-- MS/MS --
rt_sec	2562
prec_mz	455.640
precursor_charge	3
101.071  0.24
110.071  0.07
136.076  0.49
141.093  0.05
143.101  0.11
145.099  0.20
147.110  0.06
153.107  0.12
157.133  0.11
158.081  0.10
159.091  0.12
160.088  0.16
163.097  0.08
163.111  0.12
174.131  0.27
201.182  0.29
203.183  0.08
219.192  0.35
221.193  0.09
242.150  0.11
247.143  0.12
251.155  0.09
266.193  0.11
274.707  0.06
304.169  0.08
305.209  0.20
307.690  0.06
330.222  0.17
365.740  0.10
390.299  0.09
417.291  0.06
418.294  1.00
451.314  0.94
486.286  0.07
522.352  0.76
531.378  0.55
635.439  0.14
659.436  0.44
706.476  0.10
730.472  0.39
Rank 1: (+304.21)-LIQAIAK(+304.21)
Chance of being right: 0.95
Other possibilities: none close
Mods: an iTRAQ 8-plex tag on the N-terminus and an iTRAQ 8-plex tag on K7
Calculated mass: 1363.9012 Da
Matched intensity: 57%
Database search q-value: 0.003
Peak labels: 451.31 -> y1, 522.35 -> y2, 635.44 -> y3, 706.48 -> y4, 418.29 -> b1, 531.38 -> b2, 659.44 -> b3, 730.47 -> b4, 390.30 -> a1, 242.15 -> internal-IQ, 101.07 -> imm Q, 305.21 -> cleaved tag

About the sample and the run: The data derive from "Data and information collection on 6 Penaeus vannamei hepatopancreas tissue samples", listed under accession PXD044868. Organism: Penaeus vannamei. Experimental condition: material: hepatopancreas; treatment: white spot syndrome virus infection; time: 12 h post infection. Digestion protease: trypsin. Data were collected on Q Exactive HF.